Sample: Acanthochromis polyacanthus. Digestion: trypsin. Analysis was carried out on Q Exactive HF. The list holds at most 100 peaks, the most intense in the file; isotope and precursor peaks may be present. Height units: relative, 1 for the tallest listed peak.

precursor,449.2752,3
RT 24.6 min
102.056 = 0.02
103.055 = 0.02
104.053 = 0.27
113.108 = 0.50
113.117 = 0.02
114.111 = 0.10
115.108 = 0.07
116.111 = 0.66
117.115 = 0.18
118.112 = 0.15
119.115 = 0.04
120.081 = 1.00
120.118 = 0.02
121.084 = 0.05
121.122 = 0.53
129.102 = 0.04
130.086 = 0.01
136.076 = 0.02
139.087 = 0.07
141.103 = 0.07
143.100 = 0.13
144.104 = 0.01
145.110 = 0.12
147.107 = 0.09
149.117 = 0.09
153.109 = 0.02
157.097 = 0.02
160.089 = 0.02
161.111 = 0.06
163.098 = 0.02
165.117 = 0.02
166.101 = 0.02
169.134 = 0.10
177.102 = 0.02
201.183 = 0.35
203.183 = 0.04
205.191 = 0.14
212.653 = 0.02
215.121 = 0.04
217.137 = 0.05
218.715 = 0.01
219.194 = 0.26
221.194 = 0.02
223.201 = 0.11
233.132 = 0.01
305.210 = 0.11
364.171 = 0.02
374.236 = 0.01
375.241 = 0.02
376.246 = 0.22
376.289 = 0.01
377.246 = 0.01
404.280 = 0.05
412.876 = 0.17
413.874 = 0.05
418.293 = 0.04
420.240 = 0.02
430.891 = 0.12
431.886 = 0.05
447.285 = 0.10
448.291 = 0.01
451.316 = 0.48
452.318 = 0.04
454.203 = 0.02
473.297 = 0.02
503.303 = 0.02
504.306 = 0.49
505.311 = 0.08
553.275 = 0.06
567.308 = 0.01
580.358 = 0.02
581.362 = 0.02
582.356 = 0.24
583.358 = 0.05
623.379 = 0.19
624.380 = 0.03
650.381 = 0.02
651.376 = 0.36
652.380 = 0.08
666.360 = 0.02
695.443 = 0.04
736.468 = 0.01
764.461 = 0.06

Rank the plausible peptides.
[iTRAQ8plex]-AAGFLMK[iTRAQ8plex] (prob. 99%)

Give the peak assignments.
immonium M = 104.053; reporter = 113.108; reporter = 113.117; reporter = 114.111; reporter = 115.108; reporter = 116.111; reporter = 117.115; reporter = 118.112; reporter = 119.115; reporter = 120.118; reporter = 121.122; cleaved tag = 305.210; b1 = 376.246; b1 isotope = 377.246; b2 = 447.285; b2 isotope = 448.291; y1 = 451.316; y1 isotope = 452.318; b3 = 504.306; b3 isotope = 505.311; y2 = 582.356; y2 isotope = 583.358; a4 = 623.379; a4 isotope = 624.380; b4 = 651.376; b4 isotope = 652.380; y3 = 695.443; a5 = 736.468; b5 = 764.461

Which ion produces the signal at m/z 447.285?
Peak at m/z 447.285, assigned b2: the first 2 residues (AA), charge 1+.

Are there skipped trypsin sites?
No missed sites.